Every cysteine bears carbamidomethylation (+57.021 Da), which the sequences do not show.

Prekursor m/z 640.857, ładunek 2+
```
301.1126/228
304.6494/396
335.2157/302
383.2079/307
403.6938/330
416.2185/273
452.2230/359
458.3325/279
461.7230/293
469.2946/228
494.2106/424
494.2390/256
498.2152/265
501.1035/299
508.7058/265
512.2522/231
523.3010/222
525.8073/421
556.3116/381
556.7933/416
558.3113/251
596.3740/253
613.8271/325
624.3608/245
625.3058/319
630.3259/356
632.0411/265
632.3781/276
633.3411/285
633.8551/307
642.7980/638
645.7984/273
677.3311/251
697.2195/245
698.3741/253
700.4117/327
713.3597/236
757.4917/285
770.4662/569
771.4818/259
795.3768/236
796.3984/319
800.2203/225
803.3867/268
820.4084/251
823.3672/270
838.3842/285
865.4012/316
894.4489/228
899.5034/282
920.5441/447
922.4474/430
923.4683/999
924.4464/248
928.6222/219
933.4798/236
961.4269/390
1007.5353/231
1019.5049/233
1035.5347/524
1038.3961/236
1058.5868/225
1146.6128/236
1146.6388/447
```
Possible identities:
#1 QLGT[Dehydrated]EPSQVLVK	unlikely, 35%
Neutral mass: 1279.699 Da
Ion assignments:
458.3325,y(4)
770.4662,y(7) +PSQ
899.5034,y(8) +E
922.4474,b(9)
1035.5347,b(10) +L
494.2106,b(5)-NH3
1007.5353,a(10)

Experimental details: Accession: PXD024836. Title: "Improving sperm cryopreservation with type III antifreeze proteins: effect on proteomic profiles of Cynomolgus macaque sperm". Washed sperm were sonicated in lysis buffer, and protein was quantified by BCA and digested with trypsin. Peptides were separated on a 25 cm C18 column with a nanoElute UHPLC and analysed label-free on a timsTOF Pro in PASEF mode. Sample conditions: organism: Macaca fascicularis; material: sperm. Proteins were cut into peptides with trypsin. Instrument | timsTOF Pro.